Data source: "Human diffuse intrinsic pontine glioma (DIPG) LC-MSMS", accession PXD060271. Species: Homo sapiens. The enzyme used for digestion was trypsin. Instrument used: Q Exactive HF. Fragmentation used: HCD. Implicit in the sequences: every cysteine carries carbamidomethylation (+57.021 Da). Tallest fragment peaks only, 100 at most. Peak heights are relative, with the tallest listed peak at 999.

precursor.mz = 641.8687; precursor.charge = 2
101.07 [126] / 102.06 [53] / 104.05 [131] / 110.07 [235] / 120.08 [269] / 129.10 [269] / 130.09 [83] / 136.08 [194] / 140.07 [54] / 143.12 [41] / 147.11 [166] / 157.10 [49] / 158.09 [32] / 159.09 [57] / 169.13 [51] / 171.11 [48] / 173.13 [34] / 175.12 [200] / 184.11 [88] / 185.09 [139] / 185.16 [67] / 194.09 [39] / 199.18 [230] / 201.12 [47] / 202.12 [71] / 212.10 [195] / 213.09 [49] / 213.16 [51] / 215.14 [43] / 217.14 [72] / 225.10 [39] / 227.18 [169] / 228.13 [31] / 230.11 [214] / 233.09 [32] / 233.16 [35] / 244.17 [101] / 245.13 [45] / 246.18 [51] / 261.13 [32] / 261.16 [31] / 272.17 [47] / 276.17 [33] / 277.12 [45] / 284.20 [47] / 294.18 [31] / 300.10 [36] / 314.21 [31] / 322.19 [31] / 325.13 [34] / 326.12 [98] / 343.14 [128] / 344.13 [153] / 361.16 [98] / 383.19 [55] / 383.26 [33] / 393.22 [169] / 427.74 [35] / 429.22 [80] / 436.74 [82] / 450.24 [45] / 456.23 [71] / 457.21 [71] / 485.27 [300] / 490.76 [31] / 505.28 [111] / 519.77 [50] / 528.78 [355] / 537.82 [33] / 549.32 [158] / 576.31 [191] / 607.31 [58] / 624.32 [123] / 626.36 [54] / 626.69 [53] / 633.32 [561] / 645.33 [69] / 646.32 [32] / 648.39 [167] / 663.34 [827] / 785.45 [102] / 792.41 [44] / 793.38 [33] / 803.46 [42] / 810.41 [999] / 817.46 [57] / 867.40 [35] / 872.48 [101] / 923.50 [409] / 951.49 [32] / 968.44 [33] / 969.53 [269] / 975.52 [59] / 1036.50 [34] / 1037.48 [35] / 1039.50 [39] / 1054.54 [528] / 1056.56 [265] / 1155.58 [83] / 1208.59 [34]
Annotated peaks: y1+ = 175.12; y2+ = 322.19; y3+ = 450.24; y4+ = 549.32; y5+ = 648.39; y6+ = 785.45; y6++ = 393.22; y7+ = 872.48; y7++ = 436.74; y8+ = 969.53; y8++ = 485.27; y9+ = 1056.56; y9++ = 528.78; b2+ = 227.18; b3+ = 314.21; y1-NH3+ = 158.09; y7-H2O++ = 427.74; y9-H2O++ = 519.77; a2+ = 199.18; immonium Q = 101.07; immonium H = 110.07; immonium F = 120.08
Best match: LLSPSHVVQFR
Match confidence: 99%
Close rivals: none
Modifications: none
Formula: C59H95N17O15
Share of listed intensity explained: 29%
Backbone bonds with an ion: 9 of 10
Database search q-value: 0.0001
Precursor neutral mass: 1281.723 Da
Residues the ladder does not order: none